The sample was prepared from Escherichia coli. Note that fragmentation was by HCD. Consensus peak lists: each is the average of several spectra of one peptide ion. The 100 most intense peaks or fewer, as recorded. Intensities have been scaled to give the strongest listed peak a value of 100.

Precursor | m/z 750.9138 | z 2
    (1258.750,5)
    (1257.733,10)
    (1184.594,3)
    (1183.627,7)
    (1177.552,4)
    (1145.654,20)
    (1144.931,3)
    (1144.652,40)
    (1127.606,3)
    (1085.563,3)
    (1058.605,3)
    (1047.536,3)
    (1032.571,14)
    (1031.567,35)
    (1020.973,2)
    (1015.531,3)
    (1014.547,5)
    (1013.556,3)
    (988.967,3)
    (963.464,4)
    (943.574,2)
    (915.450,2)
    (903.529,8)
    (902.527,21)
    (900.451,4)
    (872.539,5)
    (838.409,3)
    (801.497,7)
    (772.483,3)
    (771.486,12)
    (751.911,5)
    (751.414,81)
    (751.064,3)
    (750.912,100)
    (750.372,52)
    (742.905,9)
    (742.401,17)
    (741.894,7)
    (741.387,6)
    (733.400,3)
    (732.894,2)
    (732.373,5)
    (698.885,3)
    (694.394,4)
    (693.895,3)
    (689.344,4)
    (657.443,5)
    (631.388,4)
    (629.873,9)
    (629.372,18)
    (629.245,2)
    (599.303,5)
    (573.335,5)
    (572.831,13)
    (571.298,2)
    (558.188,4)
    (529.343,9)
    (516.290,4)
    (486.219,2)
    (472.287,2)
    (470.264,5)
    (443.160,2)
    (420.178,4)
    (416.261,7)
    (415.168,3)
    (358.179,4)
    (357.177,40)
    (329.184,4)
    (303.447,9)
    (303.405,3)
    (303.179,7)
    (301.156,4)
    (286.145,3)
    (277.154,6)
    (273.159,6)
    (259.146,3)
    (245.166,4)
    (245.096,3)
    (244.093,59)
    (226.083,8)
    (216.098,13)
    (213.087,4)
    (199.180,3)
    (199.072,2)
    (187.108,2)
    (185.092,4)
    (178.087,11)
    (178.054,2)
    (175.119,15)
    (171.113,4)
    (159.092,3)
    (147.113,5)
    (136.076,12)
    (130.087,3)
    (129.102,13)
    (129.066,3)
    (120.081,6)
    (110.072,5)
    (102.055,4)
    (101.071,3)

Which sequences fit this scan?
NEILEMNKLIQR (99%)

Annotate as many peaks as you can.
101.071: imm Q, 102.055: imm E, 175.119: y1, 216.098: a2, 226.083: b2-H2O, 244.093: b2, 245.096: b2 13C, 303.179: y2, 329.184: a3, 357.177: b3, 358.179: b3 13C, 416.261: y3, 470.264: b4, 516.290: y8^2+, 529.343: y4, 572.831: y9^2+, 573.335: y9^2+ 13C, 599.303: b5, 629.372: y10^2+, 629.873: y10^2+ 13C, 657.443: y5, 693.895: y11^2+, 694.394: y11^2+ 13C, 742.401: parent-NH3^2+, 742.905: parent-NH3^2+ 13C, 750.912: parent^2+, 751.414: parent^2+ 13C, 751.911: parent^2+ 13C2, 771.486: y6, 772.483: y6 13C, 902.527: y7, 903.529: y7 13C, 1013.556: y8-H2O, 1014.547: y8-NH3, 1031.567: y8, 1032.571: y8 13C, 1085.563: b9, 1144.652: y9, 1145.654: y9 13C, 1257.733: y10, 1258.750: y10 13C